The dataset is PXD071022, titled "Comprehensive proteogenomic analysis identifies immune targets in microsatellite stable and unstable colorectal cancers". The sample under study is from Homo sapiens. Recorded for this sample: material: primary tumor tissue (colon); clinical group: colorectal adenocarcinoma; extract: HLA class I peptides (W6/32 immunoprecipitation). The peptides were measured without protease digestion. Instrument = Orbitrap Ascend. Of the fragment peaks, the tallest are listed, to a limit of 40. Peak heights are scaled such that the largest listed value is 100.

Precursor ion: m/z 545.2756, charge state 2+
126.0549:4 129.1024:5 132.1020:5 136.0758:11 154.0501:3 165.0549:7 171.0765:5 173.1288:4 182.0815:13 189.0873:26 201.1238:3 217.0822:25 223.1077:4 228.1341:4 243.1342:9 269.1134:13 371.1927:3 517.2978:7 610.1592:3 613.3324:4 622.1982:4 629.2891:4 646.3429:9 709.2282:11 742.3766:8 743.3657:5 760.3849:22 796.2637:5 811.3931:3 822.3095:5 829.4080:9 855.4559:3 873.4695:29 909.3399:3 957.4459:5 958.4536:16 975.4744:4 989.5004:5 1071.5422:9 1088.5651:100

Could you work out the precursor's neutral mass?
1088.537 Da, which is the difference m/z − 1.00728 multiplied by 2.

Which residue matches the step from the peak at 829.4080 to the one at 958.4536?
A gap of 129.0456 fits glutamate (E), residue mass 129.0426.

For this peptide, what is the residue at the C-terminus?
L/I, leucine or isoleucine.

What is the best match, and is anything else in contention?
SELNEKQEL
Confidence: 99%
Lower-ranked matches: none found

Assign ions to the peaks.
y1	132.1020
a2	189.0873
b2	217.0822
internal-LN	228.1341
y2-H2O	243.1342
y3-H2O	371.1927
y4	517.2978
y5	646.3429
y6-H2O	742.3766
y6-NH3	743.3657
y6	760.3849
b7-H2O	811.3931
b7	829.4080
y7-H2O	855.4559
y7	873.4695
b8	958.4536